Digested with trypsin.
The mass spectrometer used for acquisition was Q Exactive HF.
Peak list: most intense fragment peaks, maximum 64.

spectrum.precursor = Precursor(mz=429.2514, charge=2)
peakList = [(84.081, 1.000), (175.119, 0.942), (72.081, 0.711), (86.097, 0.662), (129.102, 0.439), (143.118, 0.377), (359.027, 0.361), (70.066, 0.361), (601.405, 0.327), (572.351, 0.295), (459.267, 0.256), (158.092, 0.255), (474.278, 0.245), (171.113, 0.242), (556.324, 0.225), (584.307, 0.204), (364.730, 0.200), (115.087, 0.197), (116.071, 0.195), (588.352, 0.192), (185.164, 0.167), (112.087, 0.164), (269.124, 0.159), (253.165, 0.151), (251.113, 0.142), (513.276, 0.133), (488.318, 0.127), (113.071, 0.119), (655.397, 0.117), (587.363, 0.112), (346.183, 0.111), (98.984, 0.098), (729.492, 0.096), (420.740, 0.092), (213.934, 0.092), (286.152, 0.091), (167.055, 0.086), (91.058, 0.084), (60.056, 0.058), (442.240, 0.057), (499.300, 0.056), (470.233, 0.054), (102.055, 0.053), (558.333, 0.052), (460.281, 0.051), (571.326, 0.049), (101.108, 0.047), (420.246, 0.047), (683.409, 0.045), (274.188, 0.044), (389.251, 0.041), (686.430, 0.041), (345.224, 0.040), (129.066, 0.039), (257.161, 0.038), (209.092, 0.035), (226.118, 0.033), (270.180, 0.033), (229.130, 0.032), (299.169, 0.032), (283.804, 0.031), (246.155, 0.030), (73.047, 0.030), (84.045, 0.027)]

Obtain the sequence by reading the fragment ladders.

Neutral precursor mass: 856.488 Da, from m/z 429.2514 at charge 2+.

y series | from C-terminus | start H2O + H+ (19.018):
y1 175.119: +156.101 = R
y2 274.188: +99.069 = V
y3 345.224: +71.036 = A
y4 459.267: +114.043 = N
y5 572.351: +113.084 = L/I
Remainder from the last y ion to MH+: 285.14 = a gap that could be E + R, or V + W

b series, reading in from the N-terminus, initial value a proton (1.007):
b2 286.152: +285.145 = a gap that could be E + R, or V + W
b4 513.276: +227.124 = a gap that could be A + R, or L/I + N, or Q + V
MH+ minus water minus the last b ion: 326.21 = residues not identified by this step

Result: [gap 285.145]LNAVR, incomplete where a mass is shown. I and L are not distinguished.

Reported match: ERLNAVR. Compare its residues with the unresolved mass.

285.145 = ER (calculated 285.144)
Peptide mass: 856.488 Da (calculated).

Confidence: secure
Labelled peaks: imm. V at 72.081; imm. E-H2O at 84.045; imm. L/I at 86.097; a1 at 102.055; imm. R-NH3 at 112.087; y1-NH3 at 158.092; y1 at 175.119; y2-NH3 at 257.161; b2-NH3 at 269.124; y2 at 274.188; b2 at 286.152; internal LNA at 299.169; y3 at 345.224; y6++ at 364.730; prec-H2O++ at 420.246; prec-NH3++ at 420.740; y4-NH3 at 442.240; y4 at 459.267; b4 at 513.276; y5 at 572.351